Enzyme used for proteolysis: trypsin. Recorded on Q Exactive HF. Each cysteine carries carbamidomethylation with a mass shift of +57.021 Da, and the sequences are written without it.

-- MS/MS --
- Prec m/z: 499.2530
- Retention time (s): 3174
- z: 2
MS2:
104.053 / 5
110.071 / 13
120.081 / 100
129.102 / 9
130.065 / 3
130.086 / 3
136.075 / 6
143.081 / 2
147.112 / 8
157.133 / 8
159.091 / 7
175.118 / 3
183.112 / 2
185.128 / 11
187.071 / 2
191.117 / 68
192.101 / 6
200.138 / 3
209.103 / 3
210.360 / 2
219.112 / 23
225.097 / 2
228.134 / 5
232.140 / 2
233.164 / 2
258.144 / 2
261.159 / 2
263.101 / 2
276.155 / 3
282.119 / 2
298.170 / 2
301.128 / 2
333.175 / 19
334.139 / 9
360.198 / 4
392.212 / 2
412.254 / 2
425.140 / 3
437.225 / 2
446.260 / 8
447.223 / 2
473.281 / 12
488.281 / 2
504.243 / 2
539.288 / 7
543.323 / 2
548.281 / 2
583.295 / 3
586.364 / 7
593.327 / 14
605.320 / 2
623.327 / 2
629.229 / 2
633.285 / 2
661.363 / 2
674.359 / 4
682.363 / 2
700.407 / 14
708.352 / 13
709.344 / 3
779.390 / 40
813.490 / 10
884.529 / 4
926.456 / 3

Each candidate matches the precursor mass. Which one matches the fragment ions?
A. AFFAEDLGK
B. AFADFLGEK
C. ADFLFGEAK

Candidate B: AFADFLGEK. b and y ions matched: 5 for A, 9 for B and 5 for C.

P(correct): 0.99
Assignments: F immonium at 120.08, y(1)-H2O at 129.10, y(1)-NH3 at 130.09, y(1) at 147.11, int(AD) at 187.07, a(2) at 191.12, b(2) at 219.11, int(FL-CO) at 233.16, y(2)-H2O at 258.14, int(FL) at 261.16, int(DF) at 263.10, y(2) at 276.16, y(3) at 333.18, int(FAD) at 334.14, y(4) at 446.26, int(ADFL) at 447.22, y(5) at 593.33, y(6) at 708.35, y(7) at 779.39, y(8) at 926.46
Looks chimeric with: LALNILQGR (2+), giving y(1) at 175.12, b(2) at 185.13, y(2) at 232.14, y(3) at 360.20, b(4) at 412.25, y(4) at 473.28, y(5) at 586.36, y(6) at 700.41, y(7) at 813.49, y(8) at 884.53